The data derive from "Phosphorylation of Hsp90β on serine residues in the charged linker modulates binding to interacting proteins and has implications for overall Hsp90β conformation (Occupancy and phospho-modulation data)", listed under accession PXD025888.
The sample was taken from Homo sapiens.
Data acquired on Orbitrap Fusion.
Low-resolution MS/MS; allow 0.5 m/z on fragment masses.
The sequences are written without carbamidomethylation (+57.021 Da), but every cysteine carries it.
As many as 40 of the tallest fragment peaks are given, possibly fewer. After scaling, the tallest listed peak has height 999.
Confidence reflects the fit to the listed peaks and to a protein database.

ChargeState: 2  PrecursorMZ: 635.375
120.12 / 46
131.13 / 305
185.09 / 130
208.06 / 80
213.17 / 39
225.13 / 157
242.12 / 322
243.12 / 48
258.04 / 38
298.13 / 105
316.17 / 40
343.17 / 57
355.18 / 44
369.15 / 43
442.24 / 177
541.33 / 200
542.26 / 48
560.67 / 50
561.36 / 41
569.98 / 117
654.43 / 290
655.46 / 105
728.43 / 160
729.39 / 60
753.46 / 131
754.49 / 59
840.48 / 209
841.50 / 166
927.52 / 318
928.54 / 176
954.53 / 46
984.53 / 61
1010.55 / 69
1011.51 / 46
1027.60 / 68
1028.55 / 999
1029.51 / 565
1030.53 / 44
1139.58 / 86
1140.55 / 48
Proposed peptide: LQTSSVLVSGLR(+10) (almost certain, 99%)
Modified residues: a heavy SILAC label on R12; Formula: C48[13C]6H98N12[15N]4O18; Intensity explained: 78%; Bond coverage: 10 of 11; Protein match: Ubiquitin-like modifier-activating enzyme 1 (UBA1, P22314); Protein positions: 70-81; Taxon: Homo sapiens; Precursor neutral mass: 1268.735 Da; Order not fixed by the main ion series: L1-Q2
Peak identities: 185.09 y1; 225.13 b2-NH3; 242.12 b2; 298.13 y2; 343.17 b3; 355.18 y3; 442.24 y4; 541.33 y5; 542.26 y5 isotope; 569.98 y11-H2O++; 654.43 y6; 655.46 y6 isotope; 729.39 b7; 753.46 y7; 754.49 y7 isotope; 840.48 y8; 927.52 y9; 928.54 y9 isotope; 954.53 b10-H2O; 1010.55 y10-H2O; 1028.55 y10; 1029.51 y10 isotope; 1139.58 y11-NH3; 1140.55 y11-NH3 isotope